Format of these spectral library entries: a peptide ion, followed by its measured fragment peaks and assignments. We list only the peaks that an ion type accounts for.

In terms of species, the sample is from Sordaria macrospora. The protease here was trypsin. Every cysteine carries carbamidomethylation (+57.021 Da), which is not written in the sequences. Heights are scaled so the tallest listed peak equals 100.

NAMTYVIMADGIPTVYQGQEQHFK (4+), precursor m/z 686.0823
244.092 7 internal ADG
280.165 10 internal PTV-H2O
294.182 6 y2
298.177 6 internal PTV
317.127 4 b3
318.112 2 internal MAD
375.133 4 internal MADG
400.164 4 b4-H2O
418.174 3 b4
431.240 4 y3
559.297 3 y4
563.225 6 b5-H2O
564.215 3 b5-NH3
581.241 4 b5
662.299 5 b6-H2O
663.278 7 b6-NH3
680.308 15 b6
775.381 4 y20^3+
776.363 4 b7-NH3
793.394 8 b7
816.399 5 y6
873.419 26 y7
984.453 10 y8-NH3
1001.477 11 y8
1164.539 39 y9
1263.610 11 y10
1461.716 100 y12
Assignment confidence: 99%

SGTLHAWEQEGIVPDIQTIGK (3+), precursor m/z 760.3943
204.134 4 y2
213.087 6 internal PD
240.098 3 internal EQ-H2O
258.107 3 internal EQ
315.130 3 internal QEG
326.170 4 internal PDI
343.196 2 internal IQT
418.266 6 y4
454.229 6 internal PDIQ
496.250 4 b5
546.327 3 y5
555.277 5 internal PDIQT
567.288 9 b6
659.410 9 y6
668.360 4 internal PDIQTI
725.377 3 a7
753.367 10 b7
755.401 2 y14-NH3^2+
774.433 7 y7
854.462 3 y8-NH3
864.397 3 b8-H2O
871.489 100 y8
882.407 16 b8
970.559 19 y9
1010.470 11 b9
1121.515 3 b10-H2O
1139.515 8 b10
1140.672 2 y11
1178.523 7 b11-H2O
1196.538 51 b11
1281.622 2 a12
1282.615 2 a12 M+1
1291.602 2 b12-H2O
1309.619 15 b12
1408.688 4 b13
Assignment confidence: 99%